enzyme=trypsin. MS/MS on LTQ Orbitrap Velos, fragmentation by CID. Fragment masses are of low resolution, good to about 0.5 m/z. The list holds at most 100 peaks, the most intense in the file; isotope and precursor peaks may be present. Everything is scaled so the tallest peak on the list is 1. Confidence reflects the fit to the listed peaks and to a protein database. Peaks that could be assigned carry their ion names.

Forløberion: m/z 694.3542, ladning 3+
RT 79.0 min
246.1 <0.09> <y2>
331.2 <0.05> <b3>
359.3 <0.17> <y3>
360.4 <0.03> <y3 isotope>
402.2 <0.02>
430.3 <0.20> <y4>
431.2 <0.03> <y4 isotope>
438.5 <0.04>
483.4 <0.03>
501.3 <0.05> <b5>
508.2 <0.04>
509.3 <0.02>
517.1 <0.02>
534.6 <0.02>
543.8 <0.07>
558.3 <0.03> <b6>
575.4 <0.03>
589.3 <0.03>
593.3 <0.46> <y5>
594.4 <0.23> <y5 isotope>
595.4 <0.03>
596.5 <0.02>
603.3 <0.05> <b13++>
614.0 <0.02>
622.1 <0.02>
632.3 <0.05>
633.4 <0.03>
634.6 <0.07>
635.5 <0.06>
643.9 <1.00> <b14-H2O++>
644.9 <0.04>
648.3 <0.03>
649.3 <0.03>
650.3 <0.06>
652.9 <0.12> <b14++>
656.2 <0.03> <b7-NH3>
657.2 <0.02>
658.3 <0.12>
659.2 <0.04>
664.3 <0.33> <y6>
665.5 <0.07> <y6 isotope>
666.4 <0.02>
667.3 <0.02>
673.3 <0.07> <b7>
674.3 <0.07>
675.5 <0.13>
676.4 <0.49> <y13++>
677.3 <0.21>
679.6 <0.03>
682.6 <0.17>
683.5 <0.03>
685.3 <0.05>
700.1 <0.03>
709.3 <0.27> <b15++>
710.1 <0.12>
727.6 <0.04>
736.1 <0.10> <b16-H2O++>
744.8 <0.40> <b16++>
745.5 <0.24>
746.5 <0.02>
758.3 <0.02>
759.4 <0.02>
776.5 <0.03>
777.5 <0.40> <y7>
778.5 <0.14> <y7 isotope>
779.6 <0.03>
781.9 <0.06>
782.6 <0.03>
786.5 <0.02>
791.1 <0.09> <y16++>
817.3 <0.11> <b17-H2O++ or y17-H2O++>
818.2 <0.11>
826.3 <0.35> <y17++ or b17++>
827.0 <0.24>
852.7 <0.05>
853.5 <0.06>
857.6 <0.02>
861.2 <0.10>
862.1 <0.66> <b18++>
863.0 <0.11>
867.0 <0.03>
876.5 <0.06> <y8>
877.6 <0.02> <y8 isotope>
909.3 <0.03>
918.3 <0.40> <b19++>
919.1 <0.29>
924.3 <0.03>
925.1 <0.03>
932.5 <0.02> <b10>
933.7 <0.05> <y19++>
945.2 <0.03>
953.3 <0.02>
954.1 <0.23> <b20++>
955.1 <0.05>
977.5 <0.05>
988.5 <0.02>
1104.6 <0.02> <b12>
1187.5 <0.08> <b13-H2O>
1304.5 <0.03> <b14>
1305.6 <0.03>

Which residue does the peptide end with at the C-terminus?
Arginine, i.e. R.

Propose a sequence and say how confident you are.
TNDVAGDGTTTATVLAYAIAR
Estimated confidence: secure